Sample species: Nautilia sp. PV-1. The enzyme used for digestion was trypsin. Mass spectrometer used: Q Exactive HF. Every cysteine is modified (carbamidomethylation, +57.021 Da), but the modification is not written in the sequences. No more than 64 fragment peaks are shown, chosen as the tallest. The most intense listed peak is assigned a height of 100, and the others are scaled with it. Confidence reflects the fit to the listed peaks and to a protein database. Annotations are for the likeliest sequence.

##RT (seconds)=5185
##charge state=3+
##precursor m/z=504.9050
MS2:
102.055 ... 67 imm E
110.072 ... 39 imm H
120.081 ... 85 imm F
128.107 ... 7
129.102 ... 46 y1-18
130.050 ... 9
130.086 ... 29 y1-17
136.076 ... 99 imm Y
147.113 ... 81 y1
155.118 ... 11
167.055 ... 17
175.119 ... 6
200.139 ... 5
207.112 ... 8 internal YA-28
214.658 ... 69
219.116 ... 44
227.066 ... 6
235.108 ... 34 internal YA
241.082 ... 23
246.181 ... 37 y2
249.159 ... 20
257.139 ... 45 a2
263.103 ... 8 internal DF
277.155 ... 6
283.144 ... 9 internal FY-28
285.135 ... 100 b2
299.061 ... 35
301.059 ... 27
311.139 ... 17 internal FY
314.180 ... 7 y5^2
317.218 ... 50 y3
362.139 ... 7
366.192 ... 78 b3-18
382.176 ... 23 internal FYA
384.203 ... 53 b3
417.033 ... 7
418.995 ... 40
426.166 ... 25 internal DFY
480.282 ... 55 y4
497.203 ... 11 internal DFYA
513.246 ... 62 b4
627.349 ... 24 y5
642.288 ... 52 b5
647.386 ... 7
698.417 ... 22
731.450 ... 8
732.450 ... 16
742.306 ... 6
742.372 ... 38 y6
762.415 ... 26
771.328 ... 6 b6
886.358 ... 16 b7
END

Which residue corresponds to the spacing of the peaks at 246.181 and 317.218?
Measured gap 71.037 versus residue mass 71.037: a match to alanine (A).

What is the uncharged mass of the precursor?
1511.693 Da; that is (m/z − 1.00728) times 3.

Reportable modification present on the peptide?
No modifications to list.

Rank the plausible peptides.
HFVEEEDFYAVK, 0.99

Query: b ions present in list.
b2, b3, b4, b5, b6 and b7.

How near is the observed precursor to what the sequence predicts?
The theoretical m/z is 504.9050, which gives an error of -0.1 ppm.

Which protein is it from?
ATPase EC ATP-dependent Zn protease (NAMH_0872, B9L9G7, Nautilia profundicola), residues 317 to 328.